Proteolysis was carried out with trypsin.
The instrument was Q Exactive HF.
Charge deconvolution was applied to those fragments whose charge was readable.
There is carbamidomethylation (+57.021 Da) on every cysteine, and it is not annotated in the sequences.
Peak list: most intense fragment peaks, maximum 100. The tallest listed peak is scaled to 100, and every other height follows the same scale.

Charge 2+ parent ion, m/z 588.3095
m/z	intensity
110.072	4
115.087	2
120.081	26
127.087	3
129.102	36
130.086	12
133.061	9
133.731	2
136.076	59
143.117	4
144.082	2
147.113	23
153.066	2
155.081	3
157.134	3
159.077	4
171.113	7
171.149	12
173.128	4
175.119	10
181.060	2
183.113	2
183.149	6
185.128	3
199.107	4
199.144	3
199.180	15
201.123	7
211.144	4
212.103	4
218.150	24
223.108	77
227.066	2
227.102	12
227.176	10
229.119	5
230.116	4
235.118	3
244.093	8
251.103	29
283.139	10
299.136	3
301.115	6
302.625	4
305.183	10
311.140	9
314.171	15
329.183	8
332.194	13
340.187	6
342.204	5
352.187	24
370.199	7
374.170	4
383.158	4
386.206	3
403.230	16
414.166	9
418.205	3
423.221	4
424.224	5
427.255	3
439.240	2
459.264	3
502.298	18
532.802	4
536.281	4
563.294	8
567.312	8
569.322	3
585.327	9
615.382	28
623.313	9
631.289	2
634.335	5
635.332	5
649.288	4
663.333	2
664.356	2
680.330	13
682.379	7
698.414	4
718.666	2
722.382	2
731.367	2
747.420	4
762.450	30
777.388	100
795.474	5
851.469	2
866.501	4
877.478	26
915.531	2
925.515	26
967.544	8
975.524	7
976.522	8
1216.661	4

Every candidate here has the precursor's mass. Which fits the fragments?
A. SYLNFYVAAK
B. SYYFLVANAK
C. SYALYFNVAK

It is B, SYYFLVANAK. Matched b and y ions stand at 4 for A, 10 for B and 4 for C.

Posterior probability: 99%
Peak labels:
- 147.113: y1
- 218.150: y2
- 332.194: y3
- 403.230: y4
- 502.298: y5
- 615.382: y6
- 762.450: y7
- 925.515: y8
- 251.103: b2
- 414.166: b3
- 129.102: y1-H2O
- 130.086: y1-NH3
- 201.123: y2-NH3
- 386.206: y4-NH3
- 536.281: y9-NH3++
- 223.108: a2
- 143.117: int(VA-CO)
- 171.113: int(VA)
- 311.140: int(YF)
- 424.224: int(YFL)
- 120.081: imm(F)
- 136.076: imm(Y)